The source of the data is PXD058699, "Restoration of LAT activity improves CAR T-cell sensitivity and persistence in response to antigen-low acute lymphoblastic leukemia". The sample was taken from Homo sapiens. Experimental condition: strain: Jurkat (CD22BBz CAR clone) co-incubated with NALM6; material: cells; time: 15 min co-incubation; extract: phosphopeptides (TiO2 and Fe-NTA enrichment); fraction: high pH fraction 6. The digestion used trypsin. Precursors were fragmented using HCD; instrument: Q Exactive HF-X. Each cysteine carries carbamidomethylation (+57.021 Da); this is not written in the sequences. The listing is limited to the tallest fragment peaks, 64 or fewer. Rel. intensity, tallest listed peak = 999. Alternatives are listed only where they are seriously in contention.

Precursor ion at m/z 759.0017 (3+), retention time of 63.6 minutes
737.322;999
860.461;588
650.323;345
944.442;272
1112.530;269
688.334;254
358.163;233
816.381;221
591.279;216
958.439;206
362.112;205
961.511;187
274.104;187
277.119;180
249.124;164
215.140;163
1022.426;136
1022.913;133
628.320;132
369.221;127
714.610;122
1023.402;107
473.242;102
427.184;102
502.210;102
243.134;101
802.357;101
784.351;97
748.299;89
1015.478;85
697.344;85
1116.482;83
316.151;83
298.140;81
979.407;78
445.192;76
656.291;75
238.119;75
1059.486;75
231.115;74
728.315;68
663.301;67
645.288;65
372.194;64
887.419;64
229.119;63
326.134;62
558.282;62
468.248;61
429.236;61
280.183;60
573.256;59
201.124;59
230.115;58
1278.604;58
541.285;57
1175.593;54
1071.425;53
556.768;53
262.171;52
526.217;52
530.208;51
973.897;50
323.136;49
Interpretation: VSEEQTQPPS[Phospho]PAGAGMSTAMGR[Label:13C(6)]
Est. probability: 99%
Chemical formula: C82[13C]6H146N27O37PS2; Precursor error: +3.5 ppm; Bond coverage: 11 of 21; From protein: Gamma-interferon-inducible protein 16 (IFI16, Q16666); Species: Homo sapiens
What each peak is: int(QT) 230.115, b3-H2O 298.140, b3 316.151, int(PPS[Phospho]) 362.112, b4-H2O 427.184, b4 445.192, y5 541.285, y12++ 556.768, b5 573.256, y13-H3PO4++ 591.279, y6 628.320, b6-H2O 656.291, y15-H3PO4++ 688.334, y15-H2O++ 728.315, y15++ 737.322, b7-H2O 784.351, b7 802.357, y8 816.381, y9 887.419, y10 944.442, y11 1015.478, y12 1112.530, y14-H3PO4 1278.604